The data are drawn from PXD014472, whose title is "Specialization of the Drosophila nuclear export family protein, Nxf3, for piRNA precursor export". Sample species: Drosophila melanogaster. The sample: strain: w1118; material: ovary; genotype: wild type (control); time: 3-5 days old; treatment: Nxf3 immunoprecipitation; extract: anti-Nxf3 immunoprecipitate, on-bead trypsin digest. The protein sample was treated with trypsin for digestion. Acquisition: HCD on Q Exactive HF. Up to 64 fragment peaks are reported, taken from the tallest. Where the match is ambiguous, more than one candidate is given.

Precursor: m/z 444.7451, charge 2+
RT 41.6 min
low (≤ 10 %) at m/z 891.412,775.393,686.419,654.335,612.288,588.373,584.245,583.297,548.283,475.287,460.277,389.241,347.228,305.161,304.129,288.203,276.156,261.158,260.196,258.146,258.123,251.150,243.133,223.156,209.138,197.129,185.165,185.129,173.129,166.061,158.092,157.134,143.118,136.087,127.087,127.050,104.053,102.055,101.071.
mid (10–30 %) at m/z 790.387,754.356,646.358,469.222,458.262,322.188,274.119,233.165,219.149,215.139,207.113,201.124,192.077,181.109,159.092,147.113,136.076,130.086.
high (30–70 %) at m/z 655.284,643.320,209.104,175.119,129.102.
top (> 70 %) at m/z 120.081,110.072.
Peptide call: LEWALEK
Estimated probability: 90%
Modified residues: none
Calculated monoisotopic mass: 887.4753 Da
Intensity explained: 20%
From protein: Pre-mRNA-processing factor 6 (Prp6, Q9VVU6)
Order not fixed by the main ion series: none
Assigned peaks: [(102.055, "imm. E"), (129.102, "y1-H2O"), (130.086, "y1-NH3"), (147.113, "y1"), (159.092, "imm. W"), (215.139, "a2"), (243.133, "b2"), (258.146, "y2-H2O"), (276.156, "y2"), (389.241, "y3"), (460.277, "y4"), (646.358, "y5"), (775.393, "y6")]